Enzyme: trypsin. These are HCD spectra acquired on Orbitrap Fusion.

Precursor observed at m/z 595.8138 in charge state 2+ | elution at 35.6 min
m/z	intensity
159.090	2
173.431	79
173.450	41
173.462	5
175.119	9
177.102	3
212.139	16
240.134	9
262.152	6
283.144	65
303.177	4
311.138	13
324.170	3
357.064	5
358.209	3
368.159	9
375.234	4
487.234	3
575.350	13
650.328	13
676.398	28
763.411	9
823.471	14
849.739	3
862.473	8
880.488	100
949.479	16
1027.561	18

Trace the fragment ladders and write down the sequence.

Precursor: m/z 595.8138; charge: 2+; neutral mass: 1189.613 Da.

y-ion ladder, read starting at the C-terminus, from H2O plus a proton (19.018):
y1 175.119: +156.101 = R
y2 262.152: +87.033 = S
y3 375.234: +113.082 = L/I
y5 575.350: +200.116 = perhaps L/I + S, or T + V (order unknown)
y6 676.398: +101.048 = T
y7 823.471: +147.073 = F
y8 880.488: +57.017 = G
y9 1027.561: +147.073 = F
Between the last y ion and the whole peptide (MH+): 163.06 = Y

For the b series, read from the N-terminus and start from a proton (1.007):
b2 311.138: +310.131 = perhaps F + Y (order unknown)
b3 368.159: +57.021 = G

Result: YFGFT[200.116]LSR, incomplete where a mass is shown. Mass does not tell L from I, so L stands for either.

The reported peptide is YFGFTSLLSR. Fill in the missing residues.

SL accounts for the 200.116 gap (calc. 200.116).
Its calculated mass is 1189.613 Da, and the precursor gives 1189.613.

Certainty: 99%
Annotation:
mz,ion
175.12,y1
262.15,y2
375.23,y3
575.35,y5
676.40,y6
823.47,y7
880.49,y8
1027.56,y9
311.14,b2
368.16,b3
358.21,y3-NH3
862.47,y8-H2O
283.14,a2